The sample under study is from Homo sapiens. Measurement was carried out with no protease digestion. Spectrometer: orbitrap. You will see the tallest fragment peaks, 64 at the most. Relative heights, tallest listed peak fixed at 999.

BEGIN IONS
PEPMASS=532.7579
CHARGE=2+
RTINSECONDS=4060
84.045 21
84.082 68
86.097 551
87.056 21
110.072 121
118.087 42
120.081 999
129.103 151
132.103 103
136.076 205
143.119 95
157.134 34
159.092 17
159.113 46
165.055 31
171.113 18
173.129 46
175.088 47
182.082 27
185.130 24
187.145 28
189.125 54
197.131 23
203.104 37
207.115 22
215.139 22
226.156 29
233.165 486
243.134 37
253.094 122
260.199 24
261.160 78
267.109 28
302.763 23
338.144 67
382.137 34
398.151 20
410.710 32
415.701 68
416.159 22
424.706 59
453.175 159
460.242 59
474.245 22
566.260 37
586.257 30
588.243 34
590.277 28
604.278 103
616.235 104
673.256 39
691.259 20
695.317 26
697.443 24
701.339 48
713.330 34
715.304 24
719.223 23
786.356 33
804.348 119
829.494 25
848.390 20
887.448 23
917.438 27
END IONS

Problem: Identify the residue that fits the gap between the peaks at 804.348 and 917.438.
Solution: Observed 113.090, residue mass 113.084, matched to leucine or isoleucine (L/I).

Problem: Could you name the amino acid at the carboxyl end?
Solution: It is leucine or isoleucine (L/I).

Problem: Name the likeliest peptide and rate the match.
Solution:
1) FLAEHDYGL - 0.99

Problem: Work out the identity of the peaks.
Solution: 132.103 (y1), 189.125 (y2), 604.278 (y5), 804.348 (y7), 917.438 (y8), 261.160 (b2), 713.330 (b6), 171.113 (y2-H2O), 586.257 (y5-H2O), 715.304 (y6-H2O), 786.356 (y7-H2O), 695.317 (b6-H2O), 233.165 (a2), 157.134 (int(LA-CO)), 185.130 (int(LA)), 253.094 (int(HD)), 267.109 (int(EH)), 382.137 (int(EHD)), 416.159 (int(HDY)), 453.175 (int(AEHD)), 84.045 (imm. E-H2O), 86.097 (imm. L/I), 110.072 (imm. H), 120.081 (imm. F), 136.076 (imm. Y)

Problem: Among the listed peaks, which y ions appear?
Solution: y1, y2, y5, y7 and y8.

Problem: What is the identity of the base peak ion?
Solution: The ion at m/z 120.081 is imm. F, corresponding to the immonium ion of phenylalanine.